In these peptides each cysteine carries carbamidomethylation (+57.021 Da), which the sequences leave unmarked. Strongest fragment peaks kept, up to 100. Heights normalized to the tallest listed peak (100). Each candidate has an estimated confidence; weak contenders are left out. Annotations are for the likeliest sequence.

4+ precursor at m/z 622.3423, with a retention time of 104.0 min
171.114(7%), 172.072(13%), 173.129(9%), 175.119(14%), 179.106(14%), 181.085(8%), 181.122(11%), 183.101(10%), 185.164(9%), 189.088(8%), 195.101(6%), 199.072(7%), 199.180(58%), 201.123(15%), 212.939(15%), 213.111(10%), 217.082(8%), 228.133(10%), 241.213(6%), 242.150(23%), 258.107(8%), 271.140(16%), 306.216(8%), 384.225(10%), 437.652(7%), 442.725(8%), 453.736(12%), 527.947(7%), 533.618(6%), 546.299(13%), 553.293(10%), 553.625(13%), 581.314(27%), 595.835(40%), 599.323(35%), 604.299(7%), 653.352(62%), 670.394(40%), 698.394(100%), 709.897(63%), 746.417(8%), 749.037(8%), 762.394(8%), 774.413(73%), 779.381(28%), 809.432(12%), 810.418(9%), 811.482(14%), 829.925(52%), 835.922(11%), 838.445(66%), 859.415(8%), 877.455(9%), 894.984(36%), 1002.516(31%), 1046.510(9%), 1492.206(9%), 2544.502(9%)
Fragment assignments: y1 = 175.119; y9(2+) = 546.299; y10(2+) = 595.835; y11(2+) = 653.352; y12(2+) = 709.897; y13(2+) = 774.413; y14(2+) = 838.445; y15(2+) = 894.984; b6 = 599.323; b7 = 698.394; b8 = 811.482; y14-NH3(2+) = 829.925; b6-H2O = 581.314; a7 = 670.394; int GI = 171.114; int VT-CO = 173.129; int TS = 189.088; int VT = 201.123; int LQ = 242.150; int QE = 258.107
Match: NRGIASVLQELN[Deamidated]VTVVTSLCRR
Posterior probability: 90%
Mods: deamidation on N12 | Monoisotopic mass: 2485.3435 Da | Mass error: -1.4 ppm | Observed mass: 2485.340 Da | Residues whose order the peaks leave open: N1-S6, T14-R21

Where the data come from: The biological source of the sample is Homo sapiens. Digested with trypsin. Tandem mass spectra were obtained by HCD.